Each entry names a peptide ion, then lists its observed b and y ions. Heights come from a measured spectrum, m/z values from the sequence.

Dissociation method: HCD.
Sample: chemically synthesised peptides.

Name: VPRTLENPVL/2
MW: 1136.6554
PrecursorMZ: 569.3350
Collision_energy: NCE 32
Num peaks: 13
132.102 1 y(1)
197.128 7 b(2)
231.170 1 y(2)
328.223 4 y(3)
348.706 1 b(6)²⁺
405.727 14 b(7)²⁺
442.266 1 y(4)
454.253 8 b(8)²⁺
567.361 2 b(5)
696.404 11 b(6)
810.447 100 b(7)
1006.568 2 b(9)
1038.594 1 y(9)

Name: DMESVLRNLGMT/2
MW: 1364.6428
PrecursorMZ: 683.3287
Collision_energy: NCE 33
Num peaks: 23
120.066 30 y(1)
247.075 58 b(2)
251.106 24 y(2)
308.127 4 y(3)
376.117 29 b(3)
416.205 3 b(7)²⁺
421.212 1 y(4)
463.149 14 b(4)
473.227 5 b(8)²⁺
529.769 5 b(9)²⁺
558.279 5 b(10)²⁺
562.218 5 b(5)
675.302 2 b(6)
691.356 40 y(6)
804.440 80 y(7)
831.403 17 b(7)
903.508 29 y(8)
945.446 23 b(8)
990.540 67 y(9)
1058.530 34 b(9)
1115.551 100 b(10)
1119.583 38 y(10)
1246.592 14 b(11)

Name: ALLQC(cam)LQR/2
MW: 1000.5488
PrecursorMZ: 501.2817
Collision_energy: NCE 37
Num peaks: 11
175.119 33 y(1)
185.128 57 b(2)
288.650 1 y(4)²⁺
298.213 4 b(3)
303.178 18 y(2)
352.679 2 y(5)²⁺
416.262 20 y(3)
576.292 88 y(4)
704.351 99 y(5)
817.435 100 y(6)
930.519 3 y(7)

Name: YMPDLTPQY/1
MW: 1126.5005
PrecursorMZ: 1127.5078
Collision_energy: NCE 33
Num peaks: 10
182.081 1 y(1)
295.111 6 b(2)
310.140 17 y(2)
407.193 100 y(3)
507.191 1 b(4)
508.240 11 y(4)
620.275 2 b(5)
721.323 2 b(6)
833.404 3 y(7)
946.434 1 b(8)

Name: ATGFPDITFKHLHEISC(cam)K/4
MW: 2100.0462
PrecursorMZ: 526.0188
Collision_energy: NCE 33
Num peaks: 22
147.113 48 y(1)
173.092 36 b(2)
307.143 15 y(2)
387.184 8 y(6)²⁺
394.175 24 y(3)
489.258 5 b(13)³⁺
507.260 15 y(4)
512.256 8 y(8)²⁺
543.280 7 y(13)³⁺
569.967 14 b(15)³⁺
575.631 100 y(14)³⁺
576.303 78 y(9)²⁺
624.654 14 y(15)³⁺
649.837 19 y(10)²⁺
700.361 43 y(11)²⁺
756.903 38 y(12)²⁺
773.361 16 y(6)
814.417 48 y(13)²⁺
854.446 5 b(15)²⁺
862.943 61 y(14)²⁺
886.445 13 y(7)
1023.504 13 y(8)

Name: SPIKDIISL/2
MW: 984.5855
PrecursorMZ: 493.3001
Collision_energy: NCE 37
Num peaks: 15
132.102 78 y(1)
185.092 25 b(2)
219.134 100 y(2)
271.153 1 b(5)²⁺
298.176 16 b(3)
327.695 1 b(6)²⁺
332.218 1 y(3)
384.237 3 b(7)²⁺
426.271 10 b(4)
541.298 61 b(5)
654.382 58 b(6)
688.424 3 y(6)
767.466 10 b(7)
801.508 1 y(7)
854.498 2 b(8)

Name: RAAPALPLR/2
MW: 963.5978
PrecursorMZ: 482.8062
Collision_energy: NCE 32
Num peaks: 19
175.119 100 y(1)
228.146 5 b(2)
234.140 1 b(5)²⁺
288.203 2 y(2)
290.682 3 b(6)²⁺
299.183 7 b(3)
333.719 11 y(6)²⁺
339.208 6 b(7)²⁺
369.237 7 y(7)²⁺
385.256 12 y(3)
467.272 22 b(5)
498.340 4 y(4)
569.377 5 y(5)
580.357 79 b(6)
666.430 29 y(6)
677.409 2 b(7)
737.467 19 y(7)
790.493 26 b(8)
808.504 32 y(8)

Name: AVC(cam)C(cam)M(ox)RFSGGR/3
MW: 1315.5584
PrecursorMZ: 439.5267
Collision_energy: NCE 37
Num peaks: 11
171.113 42 b(2)
175.119 100 y(1)
232.140 9 y(2)
289.162 30 y(3)
340.185 29 y(6)²⁺
376.194 61 y(4)
413.703 13 y(7)²⁺
493.718 20 y(8)²⁺
523.262 85 y(5)
573.734 56 y(9)²⁺
794.311 7 b(6)

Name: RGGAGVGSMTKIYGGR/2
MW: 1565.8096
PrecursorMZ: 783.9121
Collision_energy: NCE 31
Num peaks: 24
175.119 100 y(1)
214.130 10 b(2)
289.162 20 y(3)
399.210 11 b(5)
452.225 31 y(4)
498.278 20 b(6)
535.277 11 y(10)²⁺
558.303 56 b(12)²⁺
565.309 26 y(5)
639.835 26 b(13)²⁺
642.332 13 b(8)
693.404 22 y(6)
705.862 61 y(15)²⁺
773.372 36 b(9)
794.452 25 y(7)
874.420 61 b(10)
1002.515 37 b(11)
1012.524 14 y(9)
1069.546 39 y(10)
1115.599 34 b(12)
1225.636 11 y(12)
1353.694 20 y(14)
1392.705 40 b(15)
1410.716 100 y(15)

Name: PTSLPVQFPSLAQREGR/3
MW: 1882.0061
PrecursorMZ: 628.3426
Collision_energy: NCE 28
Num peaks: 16
175.119 5 y(1)
181.095 5 y(3)²⁺
199.108 12 b(2)
232.140 2 y(2)
286.140 12 b(3)
399.224 8 b(4)
496.277 2 b(5)
507.278 3 y(9)²⁺
580.812 3 y(10)²⁺
644.841 4 y(11)²⁺
645.343 4 y(5)
694.376 5 y(12)²⁺
742.902 100 y(13)²⁺
799.444 6 y(14)²⁺
842.960 36 y(15)²⁺
893.484 20 y(16)²⁺

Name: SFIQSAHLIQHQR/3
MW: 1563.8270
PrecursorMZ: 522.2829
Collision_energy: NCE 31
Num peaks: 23
175.119 5 y(1)
220.622 1 y(3)²⁺
235.108 35 b(2)
303.178 6 y(2)
341.193 1 y(5)²⁺
348.192 3 b(3)
397.735 2 y(6)²⁺
440.236 10 y(3)
466.265 17 y(7)²⁺
501.783 9 y(8)²⁺
545.299 45 y(9)²⁺
568.295 18 y(4)
609.329 43 y(10)²⁺
665.871 100 y(11)²⁺
681.379 22 y(5)
739.405 4 y(12)²⁺
771.378 1 b(7)
794.463 18 y(6)
884.462 1 b(8)
931.522 9 y(7)
997.547 1 b(9)
1002.559 4 y(8)
1089.591 10 y(9)